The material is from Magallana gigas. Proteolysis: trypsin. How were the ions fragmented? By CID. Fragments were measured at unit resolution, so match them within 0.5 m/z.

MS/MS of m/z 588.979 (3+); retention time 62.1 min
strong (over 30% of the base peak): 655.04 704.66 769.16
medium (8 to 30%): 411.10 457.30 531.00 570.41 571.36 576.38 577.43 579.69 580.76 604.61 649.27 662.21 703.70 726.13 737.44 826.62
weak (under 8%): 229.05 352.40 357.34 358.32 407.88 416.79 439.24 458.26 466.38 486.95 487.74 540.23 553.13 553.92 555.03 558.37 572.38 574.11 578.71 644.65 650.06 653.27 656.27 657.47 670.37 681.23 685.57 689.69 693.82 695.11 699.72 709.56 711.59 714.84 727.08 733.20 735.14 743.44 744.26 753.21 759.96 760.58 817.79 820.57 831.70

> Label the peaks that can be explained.
y13^2+ at 769.16 | y11^2+ at 655.04 | y12^2+ at 704.66 | y14^2+ at 826.62 | y10^2+ at 604.61 | y9^2+ at 531.00 | b10-H2O^2+ at 571.36 | b4 at 457.30 | b2 at 229.05 | b4-H2O at 439.24 | b5 at 558.37 | b4 iso1 at 458.26

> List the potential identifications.
LDEVTFEVEPGKVFR
Certainty: 99%